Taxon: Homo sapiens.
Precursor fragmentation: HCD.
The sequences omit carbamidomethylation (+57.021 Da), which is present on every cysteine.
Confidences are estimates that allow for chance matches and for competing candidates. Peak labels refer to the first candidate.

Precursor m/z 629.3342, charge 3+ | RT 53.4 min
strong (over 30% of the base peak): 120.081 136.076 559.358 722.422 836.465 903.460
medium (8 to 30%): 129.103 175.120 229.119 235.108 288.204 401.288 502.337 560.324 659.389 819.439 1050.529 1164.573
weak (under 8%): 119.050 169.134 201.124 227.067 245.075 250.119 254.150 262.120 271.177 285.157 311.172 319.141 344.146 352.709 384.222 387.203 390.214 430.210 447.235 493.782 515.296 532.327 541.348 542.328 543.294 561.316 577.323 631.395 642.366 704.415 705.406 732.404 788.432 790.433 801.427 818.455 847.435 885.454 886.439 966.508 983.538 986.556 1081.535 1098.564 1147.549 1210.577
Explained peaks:
m/z 559.358: y5
m/z 120.081: imm(F)
m/z 722.422: y6
m/z 903.460: b8
m/z 136.076: imm(Y)
m/z 836.465: y7
m/z 659.389: b6
m/z 502.337: y4
m/z 560.324: b5
m/z 819.439: y7-NH3
m/z 175.120: y1
m/z 401.288: y3
m/z 1164.573: b10
m/z 229.119: int. VE
m/z 288.204: y2
m/z 1050.529: b9
m/z 285.157: int. NGI
m/z 788.432: b7
m/z 541.348: y5-H2O
m/z 966.508: y8-NH3
m/z 262.120: int. FN
m/z 1081.535: y9-NH3
m/z 201.124: int. VE-CO
m/z 344.146: int. VED
m/z 532.327: a5
m/z 543.294: b5-NH3
m/z 983.538: y8
m/z 271.177: y2-NH3
m/z 631.395: a6
m/z 1098.564: y9
m/z 1210.577: y10-NH3
m/z 1147.549: b10-NH3
m/z 542.328: y5-NH3
m/z 886.439: b8-NH3
m/z 704.415: y6-H2O
m/z 847.435: b15-H2O²⁺
m/z 447.235: b4
m/z 642.366: b6-NH3
m/z 885.454: b8-H2O
m/z 319.141: int. FNG
m/z 352.709: y6-H2O²⁺
m/z 390.214: b3
m/z 384.222: int. NGIV
m/z 430.210: b4-NH3
m/z 818.455: y7-H2O
Best match: KFNGIVEDFNYGTLLR (99%)
Molecular formula: C87H132N22O25; Intensity explained: 87%; Cleavages seen: 13 of 15; Observed mass: 1884.981 Da